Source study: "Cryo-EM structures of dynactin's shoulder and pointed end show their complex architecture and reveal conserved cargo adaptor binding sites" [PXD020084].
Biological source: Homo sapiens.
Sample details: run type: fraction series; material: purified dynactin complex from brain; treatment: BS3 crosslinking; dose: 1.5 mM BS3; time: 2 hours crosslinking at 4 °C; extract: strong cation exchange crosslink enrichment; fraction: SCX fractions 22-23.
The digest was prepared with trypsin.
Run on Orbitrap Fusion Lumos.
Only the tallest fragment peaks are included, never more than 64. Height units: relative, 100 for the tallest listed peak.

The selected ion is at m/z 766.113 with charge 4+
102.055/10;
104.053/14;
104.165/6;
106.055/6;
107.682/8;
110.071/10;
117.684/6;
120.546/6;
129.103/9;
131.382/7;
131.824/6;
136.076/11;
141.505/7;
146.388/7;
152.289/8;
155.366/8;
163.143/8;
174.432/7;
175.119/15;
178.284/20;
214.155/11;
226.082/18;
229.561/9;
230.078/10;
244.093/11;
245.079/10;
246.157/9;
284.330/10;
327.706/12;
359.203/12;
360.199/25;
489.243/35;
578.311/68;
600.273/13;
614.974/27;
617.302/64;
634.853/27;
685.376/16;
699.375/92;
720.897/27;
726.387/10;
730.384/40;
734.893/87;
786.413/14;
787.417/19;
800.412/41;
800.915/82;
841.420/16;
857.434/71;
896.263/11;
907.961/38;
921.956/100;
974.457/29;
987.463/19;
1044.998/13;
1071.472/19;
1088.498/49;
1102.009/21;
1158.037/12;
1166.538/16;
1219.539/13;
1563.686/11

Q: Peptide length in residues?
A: The peptide is 26 residues long.

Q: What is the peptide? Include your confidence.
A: VRELRETVGDLEAMNEMNDELQENAR - 0.99

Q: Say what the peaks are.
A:
175.119: y1
246.157: y2
360.199: y3
489.243: y4
617.302: y5
730.384: y6
974.457: y8
1088.498: y9
1219.539: y10
327.706: b5++
578.311: b10++
634.853: b11++
699.375: b12++
734.893: b13++
800.412: b14++
857.434: b15++
921.956: b16++
614.974: b16+++
1102.009: b19++
1166.538: b20++
600.273: y5-NH3
841.420: y7-H2O
1071.472: y9-NH3
226.082: int NE-H2O
230.078: int ND
244.093: int NE
245.079: int DE
102.055: immonium E
104.053: immonium M

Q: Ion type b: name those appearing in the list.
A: b5, b10, b11, b12, b13, b14, b15, b16, b19 and b20.

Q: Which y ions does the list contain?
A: y1, y2, y3, y4, y5, y6, y8, y9 and y10.

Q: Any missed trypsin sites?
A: Yes: after R2 and R5 (2 in all).

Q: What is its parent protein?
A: Dynactin subunit 1 (DCTN1, Q14203), residues 454 to 479.